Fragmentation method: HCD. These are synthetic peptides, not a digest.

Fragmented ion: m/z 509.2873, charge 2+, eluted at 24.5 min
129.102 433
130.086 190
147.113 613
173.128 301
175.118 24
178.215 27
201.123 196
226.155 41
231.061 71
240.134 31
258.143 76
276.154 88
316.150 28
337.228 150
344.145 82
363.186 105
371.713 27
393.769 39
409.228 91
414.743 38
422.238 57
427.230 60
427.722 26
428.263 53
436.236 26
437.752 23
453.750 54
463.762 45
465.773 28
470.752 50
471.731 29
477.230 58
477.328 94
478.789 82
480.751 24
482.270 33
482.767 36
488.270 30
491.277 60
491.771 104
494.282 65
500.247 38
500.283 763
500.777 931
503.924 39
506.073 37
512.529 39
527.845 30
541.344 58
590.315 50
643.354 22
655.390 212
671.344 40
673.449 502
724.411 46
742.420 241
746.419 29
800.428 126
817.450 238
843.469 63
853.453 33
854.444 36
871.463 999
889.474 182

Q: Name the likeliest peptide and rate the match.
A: SLARLNSEK (confidence 99%)

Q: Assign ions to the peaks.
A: 871.46 [b8]; 500.78 [precursor-NH3++]; 500.28 [precursor-H2O++]; 147.11 [y1]; 129.10 [y1-H2O]; 173.13 [a2]; 742.42 [b7]; 817.45 [y7]; 655.39 [b6]; 201.12 [b2]; 130.09 [y1-NH3]; 800.43 [y7-NH3]; 363.19 [y3]; 409.23 [y7++]; 276.15 [y2]; 258.14 [y2-H2O]; 843.47 [a8]; 427.23 [b8-H2O++]; 477.23 [y4]; 541.34 [b5]; 428.26 [b4]; 590.32 [y5]; 724.41 [b7-H2O]; 854.44 [b8-NH3]; 853.45 [b8-H2O]; 746.42 [y6]; 465.77 [y8++]; 371.71 [b7++]; 427.72 [b8-NH3++]; 436.24 [b8++]

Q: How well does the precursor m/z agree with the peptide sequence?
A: By calculation the m/z is 509.2880, which means an error of -1.4 ppm.

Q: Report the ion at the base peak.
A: Assignment for m/z 871.463: b8, i.e. the first 8 residues (SLARLNSE), charge 1+.